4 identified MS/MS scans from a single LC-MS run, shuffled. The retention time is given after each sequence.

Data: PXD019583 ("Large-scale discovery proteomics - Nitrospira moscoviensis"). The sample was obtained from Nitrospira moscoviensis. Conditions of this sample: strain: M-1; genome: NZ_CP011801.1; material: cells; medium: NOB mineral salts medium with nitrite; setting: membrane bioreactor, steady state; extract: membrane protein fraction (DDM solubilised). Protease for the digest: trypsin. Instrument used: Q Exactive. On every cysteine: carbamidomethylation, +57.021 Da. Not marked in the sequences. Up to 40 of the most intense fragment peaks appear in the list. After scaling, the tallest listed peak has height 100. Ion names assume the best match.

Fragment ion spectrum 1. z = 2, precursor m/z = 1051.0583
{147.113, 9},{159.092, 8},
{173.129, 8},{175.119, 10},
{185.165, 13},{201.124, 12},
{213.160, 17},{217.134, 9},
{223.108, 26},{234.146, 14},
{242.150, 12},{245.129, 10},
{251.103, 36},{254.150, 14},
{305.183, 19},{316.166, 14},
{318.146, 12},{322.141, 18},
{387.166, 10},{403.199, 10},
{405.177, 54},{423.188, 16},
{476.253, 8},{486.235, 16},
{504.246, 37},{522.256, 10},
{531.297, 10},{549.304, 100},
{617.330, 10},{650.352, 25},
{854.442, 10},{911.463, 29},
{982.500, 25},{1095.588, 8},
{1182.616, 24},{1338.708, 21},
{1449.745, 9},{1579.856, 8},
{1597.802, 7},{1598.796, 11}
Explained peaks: y5 at 549.304; b4-18 at 405.177; b5-18 at 504.246; b2 at 251.103; y9 at 911.463; a2 at 223.108; y6 at 650.352; y10 at 982.500; y12 at 1182.616; y14 at 1338.708; y3 at 305.183; b3 at 322.141; internal-VL at 213.160; b4 at 423.188; y2 at 234.146; internal-PFA at 316.166; internal-VL-28 at 185.165; internal-LQ at 242.150; internal-TV at 201.124; y5-18 at 531.297; internal-PF at 245.129; b6-18 at 617.330; y8 at 854.442; b5 at 522.256; internal-GFTP at 403.199; internal-PF-28 at 217.134; y15-17 at 1449.745; y1 at 147.113; internal-TV-28 at 173.129; y16 at 1579.856; y11 at 1095.588
Hits:
  SYATVLQGVSLAGGFTPFASK: high, 99%
RT: 38.2 min

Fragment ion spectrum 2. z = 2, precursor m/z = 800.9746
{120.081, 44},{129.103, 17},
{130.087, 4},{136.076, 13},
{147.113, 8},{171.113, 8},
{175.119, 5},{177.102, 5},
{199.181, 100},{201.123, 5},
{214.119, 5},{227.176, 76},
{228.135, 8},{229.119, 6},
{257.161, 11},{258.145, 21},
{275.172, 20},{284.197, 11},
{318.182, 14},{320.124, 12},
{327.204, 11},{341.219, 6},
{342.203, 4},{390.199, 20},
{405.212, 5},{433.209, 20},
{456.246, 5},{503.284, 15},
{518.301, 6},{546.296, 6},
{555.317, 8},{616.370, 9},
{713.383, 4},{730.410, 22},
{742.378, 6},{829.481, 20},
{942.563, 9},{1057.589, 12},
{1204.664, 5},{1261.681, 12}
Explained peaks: a2 at 199.181; b2 at 227.176; imm(F) at 120.081; y6 at 730.410; y2-17 at 258.145; y3 at 390.199; y2 at 275.172; internal-LGFD at 433.209; y7 at 829.481; y1-18 at 129.103; y4 at 503.284; internal-LGF at 318.182; y9 at 1057.589; internal-GFD at 320.124; y11 at 1261.681; y2-18 at 257.161; internal-LLG at 284.197; internal-IVN at 327.204; y5 at 616.370; y8 at 942.563; internal-LG at 171.113; y1 at 147.113; internal-NL at 228.135; internal-DI at 229.119; internal-NLL at 341.219; internal-DI-28 at 201.123; internal-VN at 214.119; internal-NLLD at 456.246; y10 at 1204.664; y6-17 at 713.383; internal-LLD at 342.203; y1-17 at 130.087
Hits:
  LLLGFDIVNLLDQK: high, 99%
RT: 40.1 min

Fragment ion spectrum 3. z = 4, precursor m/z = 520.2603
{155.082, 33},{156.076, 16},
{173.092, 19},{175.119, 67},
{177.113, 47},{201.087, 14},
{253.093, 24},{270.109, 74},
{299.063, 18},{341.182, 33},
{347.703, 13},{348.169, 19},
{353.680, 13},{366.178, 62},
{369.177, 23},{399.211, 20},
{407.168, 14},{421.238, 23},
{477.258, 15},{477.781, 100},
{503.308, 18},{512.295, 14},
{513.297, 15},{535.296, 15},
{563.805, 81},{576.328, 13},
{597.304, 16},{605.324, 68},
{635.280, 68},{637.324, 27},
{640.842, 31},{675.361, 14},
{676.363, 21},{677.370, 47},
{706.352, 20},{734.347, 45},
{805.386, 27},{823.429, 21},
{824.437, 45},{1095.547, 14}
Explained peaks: y7^2 at 477.781; y9^2 at 563.805; internal-PGD at 270.109; y10-64^2 at 605.324; b6 at 635.280; y1 at 175.119; b3 at 366.178; y5-17 at 677.370; y6-17 at 824.437; b7 at 734.347; internal-PG at 155.082; b8 at 805.386; y10^2 at 637.324; internal-DH at 253.093; internal-PGDV at 369.177; y6^2 at 421.238; a7 at 706.352; b3-18 at 348.169; y3-17 at 477.258; y8^2 at 535.296; internal-DHPG at 407.168; y5^2 at 347.703; y4-17 at 576.328
Hits:
  LDHPGDVAM[Oxidation]GDLFTVYRR: high, 99%
RT: 24.4 min

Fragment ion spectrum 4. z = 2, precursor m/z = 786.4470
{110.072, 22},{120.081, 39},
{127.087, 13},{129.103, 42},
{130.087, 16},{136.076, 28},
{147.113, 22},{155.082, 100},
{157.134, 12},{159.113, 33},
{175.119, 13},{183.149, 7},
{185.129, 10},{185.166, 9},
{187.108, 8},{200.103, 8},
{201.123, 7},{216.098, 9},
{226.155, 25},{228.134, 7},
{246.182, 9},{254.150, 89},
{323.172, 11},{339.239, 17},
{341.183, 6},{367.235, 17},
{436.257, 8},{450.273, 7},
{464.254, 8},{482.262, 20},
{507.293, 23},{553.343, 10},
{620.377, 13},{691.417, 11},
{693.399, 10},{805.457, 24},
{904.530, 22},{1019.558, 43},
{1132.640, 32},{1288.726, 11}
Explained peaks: internal-PG at 155.082; internal-VPG at 254.150; y10 at 1019.558; y1-18 at 129.103; imm(F) at 120.081; a2 at 159.113; y11 at 1132.640; y8 at 805.457; y5 at 507.293; y1 at 147.113; y9 at 904.530; internal-PGVID at 482.262; internal-PGVI at 367.235; y1-17 at 130.087; internal-PG-28 at 127.087; y6 at 620.377; internal-AL-28 at 157.134; y13 at 1288.726; b4-18 at 323.172; y7 at 691.417; y14^2 at 693.399; internal-AL at 185.129; b6 at 553.343; y2 at 246.182; b2 at 187.108; y4 at 450.273; internal-LGG at 228.134; b4 at 341.183
Hits:
  SVPGVIDVNALGGFVK: high, 99%
RT: 34.6 min